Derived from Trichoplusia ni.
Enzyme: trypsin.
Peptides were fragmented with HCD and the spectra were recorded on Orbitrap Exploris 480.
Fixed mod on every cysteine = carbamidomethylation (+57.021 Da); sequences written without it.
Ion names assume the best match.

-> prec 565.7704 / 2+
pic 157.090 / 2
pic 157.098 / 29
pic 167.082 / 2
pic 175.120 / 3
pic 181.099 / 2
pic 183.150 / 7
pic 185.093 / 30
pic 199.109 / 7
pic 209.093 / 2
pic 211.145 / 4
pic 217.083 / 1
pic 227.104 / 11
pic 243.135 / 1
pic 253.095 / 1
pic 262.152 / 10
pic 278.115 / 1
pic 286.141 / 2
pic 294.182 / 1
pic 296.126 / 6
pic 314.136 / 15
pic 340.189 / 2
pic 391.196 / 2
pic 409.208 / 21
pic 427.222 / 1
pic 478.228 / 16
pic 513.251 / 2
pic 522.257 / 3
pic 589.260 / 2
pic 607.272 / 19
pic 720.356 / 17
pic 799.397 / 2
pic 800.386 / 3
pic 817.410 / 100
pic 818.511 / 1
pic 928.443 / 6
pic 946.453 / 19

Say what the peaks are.
175.12 y1, 262.15 y2, 391.20 y3, 478.23 y4, 607.27 y5, 720.36 y6, 817.41 y7, 409.21 y7++, 946.45 y8, 522.26 y9++, 185.09 b2, 314.14 b3, 589.26 y5-H2O, 799.40 y7-H2O, 800.39 y7-NH3, 928.44 y8-H2O, 513.25 y9-H2O++, 167.08 b2-H2O, 296.13 b3-H2O, 157.10 a2, 286.14 a3, 183.15 internal PL-CO, 199.11 internal PE-CO, 209.09 internal PE-H2O, 211.15 internal PL, 217.08 internal ES, 227.10 internal PE, 243.14 internal LE, 340.19 internal EPL, 427.22 internal PLES

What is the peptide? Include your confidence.
SPEPLESESR, 99%